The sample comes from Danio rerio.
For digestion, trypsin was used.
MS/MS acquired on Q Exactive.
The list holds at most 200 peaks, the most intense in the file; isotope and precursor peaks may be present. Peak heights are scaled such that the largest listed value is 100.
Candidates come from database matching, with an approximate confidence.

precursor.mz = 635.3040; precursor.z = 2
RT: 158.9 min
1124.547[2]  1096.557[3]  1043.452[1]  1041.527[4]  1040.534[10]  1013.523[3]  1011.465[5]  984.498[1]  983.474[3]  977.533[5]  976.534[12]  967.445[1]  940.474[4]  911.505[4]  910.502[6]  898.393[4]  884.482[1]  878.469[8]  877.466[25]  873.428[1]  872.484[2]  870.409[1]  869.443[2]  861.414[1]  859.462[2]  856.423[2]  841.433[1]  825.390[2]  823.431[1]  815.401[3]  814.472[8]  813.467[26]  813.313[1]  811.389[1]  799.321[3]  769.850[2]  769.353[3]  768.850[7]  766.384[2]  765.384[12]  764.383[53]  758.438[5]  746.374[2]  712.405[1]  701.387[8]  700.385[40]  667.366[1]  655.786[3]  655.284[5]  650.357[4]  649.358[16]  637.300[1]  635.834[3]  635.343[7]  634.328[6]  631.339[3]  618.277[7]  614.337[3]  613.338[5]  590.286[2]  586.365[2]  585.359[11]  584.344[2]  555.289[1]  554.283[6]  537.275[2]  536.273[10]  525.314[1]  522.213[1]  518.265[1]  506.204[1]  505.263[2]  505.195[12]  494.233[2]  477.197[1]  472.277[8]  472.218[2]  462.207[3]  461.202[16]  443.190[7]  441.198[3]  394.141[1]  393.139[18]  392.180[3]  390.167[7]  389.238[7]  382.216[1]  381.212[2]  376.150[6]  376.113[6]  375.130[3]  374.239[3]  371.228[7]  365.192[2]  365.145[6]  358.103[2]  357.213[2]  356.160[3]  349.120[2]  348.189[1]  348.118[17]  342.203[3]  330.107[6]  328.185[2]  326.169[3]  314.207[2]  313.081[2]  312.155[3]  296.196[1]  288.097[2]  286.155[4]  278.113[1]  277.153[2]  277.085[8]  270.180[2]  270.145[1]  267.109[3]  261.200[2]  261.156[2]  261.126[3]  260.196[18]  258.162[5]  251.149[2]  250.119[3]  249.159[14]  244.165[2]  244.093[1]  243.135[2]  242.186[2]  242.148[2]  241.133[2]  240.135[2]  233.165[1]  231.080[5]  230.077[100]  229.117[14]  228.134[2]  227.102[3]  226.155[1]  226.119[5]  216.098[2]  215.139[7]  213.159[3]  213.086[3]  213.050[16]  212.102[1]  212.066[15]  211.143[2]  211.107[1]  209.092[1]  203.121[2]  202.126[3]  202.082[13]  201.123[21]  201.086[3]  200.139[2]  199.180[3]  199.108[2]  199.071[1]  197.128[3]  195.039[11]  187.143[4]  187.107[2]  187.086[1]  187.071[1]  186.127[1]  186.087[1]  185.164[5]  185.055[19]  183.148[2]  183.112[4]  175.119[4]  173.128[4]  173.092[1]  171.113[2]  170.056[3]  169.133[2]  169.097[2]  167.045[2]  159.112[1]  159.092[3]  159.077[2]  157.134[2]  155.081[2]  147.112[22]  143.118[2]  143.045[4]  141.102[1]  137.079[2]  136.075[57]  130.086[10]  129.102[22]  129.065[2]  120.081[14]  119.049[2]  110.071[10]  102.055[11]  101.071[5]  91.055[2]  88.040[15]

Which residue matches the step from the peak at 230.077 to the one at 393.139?
A gap of 163.062 fits tyrosine (Y), residue mass 163.063.

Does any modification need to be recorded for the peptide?
Yes. Modification entry: oxidation on M7.

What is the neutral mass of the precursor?
1268.593 Da [(m/z − 1.00728) × 2].

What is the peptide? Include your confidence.
DNYIDLM(+15.99)ELK
Probability correct: 99%
Close rivals: nothing close

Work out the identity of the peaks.
b2: 230.077
imm(Y): 136.075
y6: 764.383
y6-CH4SO: 700.385
y7-CH4SO: 813.467
y7: 877.466
y1-H2O: 129.102
y1: 147.112
internal-ID-CO: 201.123
b3: 393.139
y2: 260.196
b2-NH3: 213.050
y5: 649.358
b2-H2O: 212.066
a1: 88.040
internal-ID: 229.117
internal-YI-CO: 249.159
a2: 202.082
internal-DLM(+15.99)E: 505.195
y8-CH4SO: 976.534
y6 isotope: 765.384
y5-CH4SO: 585.359
imm(E): 102.055
y8: 1040.534
y1-NH3: 130.086
y4: 536.273
y7-CH4SO isotope: 814.472
y6-CH4SO isotope: 701.387
y7 isotope: 878.469
internal-M(+15.99)E: 277.085
y4-CH4SO: 472.277
internal-EL-CO: 215.139
y3-H2O: 371.228
y3: 389.238
internal-LM(+15.99)E: 390.167
b3-NH3: 376.113
internal-DLM(+15.99): 376.150
a3: 365.145
b2 isotope: 231.080
y8-CH4SO isotope: 977.533
y5 isotope: 650.357
internal-NY-CO: 250.119
internal-ID-CO isotope: 202.126
internal-YID: 392.180
b3-H2O: 375.130
internal-IDL: 342.203
internal-LM(+15.99): 261.126
imm(Y) isotope: 137.079
internal-YI: 277.153
y4 isotope: 537.275
y2 isotope: 261.200
y6-H2O: 746.374
internal-EL: 243.135
y5-CH4SO isotope: 586.365
y7-H2O: 859.462
y2-H2O: 242.186
y6 2nd isotope: 766.384
internal-YIDL: 505.263
y4-H2O: 518.265
internal-NY: 278.113
b3 isotope: 394.141

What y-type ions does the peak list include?
y1, y2, y3, y4, y5, y6, y7 and y8.